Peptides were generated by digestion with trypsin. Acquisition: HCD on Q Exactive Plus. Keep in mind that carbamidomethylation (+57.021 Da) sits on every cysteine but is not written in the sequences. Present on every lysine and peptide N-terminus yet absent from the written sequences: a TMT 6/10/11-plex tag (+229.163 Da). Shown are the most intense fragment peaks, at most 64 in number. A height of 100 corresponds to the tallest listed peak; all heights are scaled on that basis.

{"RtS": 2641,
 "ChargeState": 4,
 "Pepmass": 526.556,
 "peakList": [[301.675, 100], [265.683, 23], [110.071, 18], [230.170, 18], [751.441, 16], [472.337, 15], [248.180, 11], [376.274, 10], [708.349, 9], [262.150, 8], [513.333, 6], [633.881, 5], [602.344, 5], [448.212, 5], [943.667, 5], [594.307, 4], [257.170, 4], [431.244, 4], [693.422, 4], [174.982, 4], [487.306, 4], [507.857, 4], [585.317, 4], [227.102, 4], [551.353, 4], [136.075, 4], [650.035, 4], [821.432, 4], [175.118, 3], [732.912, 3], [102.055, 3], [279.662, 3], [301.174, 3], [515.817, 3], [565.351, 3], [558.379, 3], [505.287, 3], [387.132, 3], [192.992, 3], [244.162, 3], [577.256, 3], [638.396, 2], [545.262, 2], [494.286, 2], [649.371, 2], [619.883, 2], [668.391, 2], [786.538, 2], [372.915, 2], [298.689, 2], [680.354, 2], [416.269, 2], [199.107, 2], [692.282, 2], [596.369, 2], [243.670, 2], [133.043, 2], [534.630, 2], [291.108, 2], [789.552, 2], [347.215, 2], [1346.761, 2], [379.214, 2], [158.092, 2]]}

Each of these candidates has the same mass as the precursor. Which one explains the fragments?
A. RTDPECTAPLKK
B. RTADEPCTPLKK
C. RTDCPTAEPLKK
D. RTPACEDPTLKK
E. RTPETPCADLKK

Answer: A

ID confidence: very high, 99%
Peak annotations: 301.675: b3++; 230.170: tag ion; 751.441: y9++; 472.337: y4++; 376.274: y1; 602.344: b3; 943.667: y4; 507.857: y5++; 585.317: b3-NH3; 227.102: int. PE; 102.055: imm(E); 558.379: y6++; 387.132: int. PEC; 244.162: b2++; 638.396: y7++; 545.262: b7++; 199.107: int. PE-CO; 133.043: imm(C(cam))